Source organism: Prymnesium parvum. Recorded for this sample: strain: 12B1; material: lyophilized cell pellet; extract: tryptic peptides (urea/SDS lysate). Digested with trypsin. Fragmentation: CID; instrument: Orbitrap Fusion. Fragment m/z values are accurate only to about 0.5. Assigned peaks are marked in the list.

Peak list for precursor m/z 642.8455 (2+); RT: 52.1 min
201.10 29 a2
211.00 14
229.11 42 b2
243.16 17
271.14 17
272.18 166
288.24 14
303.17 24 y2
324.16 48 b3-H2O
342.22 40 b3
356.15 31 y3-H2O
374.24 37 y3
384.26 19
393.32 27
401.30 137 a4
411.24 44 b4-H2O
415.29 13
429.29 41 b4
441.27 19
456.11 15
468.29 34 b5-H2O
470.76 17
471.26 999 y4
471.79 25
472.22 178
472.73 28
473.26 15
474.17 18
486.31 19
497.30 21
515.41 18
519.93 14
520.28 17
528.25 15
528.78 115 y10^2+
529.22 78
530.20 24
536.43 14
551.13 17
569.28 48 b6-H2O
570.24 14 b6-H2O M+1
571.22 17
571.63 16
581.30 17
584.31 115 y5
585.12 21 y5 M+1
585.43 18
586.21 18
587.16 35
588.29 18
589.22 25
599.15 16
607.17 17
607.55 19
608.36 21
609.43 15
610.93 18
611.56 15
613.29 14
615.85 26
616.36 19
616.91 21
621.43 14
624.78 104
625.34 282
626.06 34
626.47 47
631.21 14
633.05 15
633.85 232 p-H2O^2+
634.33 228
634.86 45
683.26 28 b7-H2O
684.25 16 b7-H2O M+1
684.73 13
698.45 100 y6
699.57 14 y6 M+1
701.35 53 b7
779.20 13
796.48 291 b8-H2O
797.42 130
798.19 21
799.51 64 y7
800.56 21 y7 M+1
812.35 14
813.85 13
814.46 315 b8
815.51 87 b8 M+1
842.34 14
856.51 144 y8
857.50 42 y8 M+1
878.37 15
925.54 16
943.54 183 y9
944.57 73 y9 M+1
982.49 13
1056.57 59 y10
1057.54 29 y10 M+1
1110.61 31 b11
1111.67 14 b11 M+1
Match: EVLSGTNLPAQR, probability 99%
Theoretical neutral mass: 1283.6834 Da | Cleavages seen: 10 of 11 | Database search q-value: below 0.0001 | Order taken from the database: E1-V2